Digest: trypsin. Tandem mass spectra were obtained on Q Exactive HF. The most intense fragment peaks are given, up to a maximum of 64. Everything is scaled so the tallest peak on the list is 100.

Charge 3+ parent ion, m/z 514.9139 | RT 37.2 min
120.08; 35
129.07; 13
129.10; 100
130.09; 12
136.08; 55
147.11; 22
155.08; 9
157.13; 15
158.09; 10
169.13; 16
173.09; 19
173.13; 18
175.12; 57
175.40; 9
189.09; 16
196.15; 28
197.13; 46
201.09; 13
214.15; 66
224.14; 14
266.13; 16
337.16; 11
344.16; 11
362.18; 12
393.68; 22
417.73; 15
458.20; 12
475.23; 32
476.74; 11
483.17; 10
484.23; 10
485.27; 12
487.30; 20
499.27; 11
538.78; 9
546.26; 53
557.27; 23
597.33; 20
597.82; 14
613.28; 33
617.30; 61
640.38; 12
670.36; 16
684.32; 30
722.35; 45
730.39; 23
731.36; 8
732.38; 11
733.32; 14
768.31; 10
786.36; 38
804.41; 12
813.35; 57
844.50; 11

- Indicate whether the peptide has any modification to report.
  Negative.

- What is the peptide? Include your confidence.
  HQAFEAELAANADR - very strong, 99%

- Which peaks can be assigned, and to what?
  175.12: y1, 475.23: y4, 546.26: y5, 617.30: y6, 730.39: y7, 266.13: b2, 337.16: b3, 484.23: b4, 613.28: b5, 684.32: b6, 813.35: b7, 158.09: y1-NH3, 344.16: y3-NH3, 458.20: y4-NH3, 120.08: imm. F

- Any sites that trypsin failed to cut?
  The peptide contains none.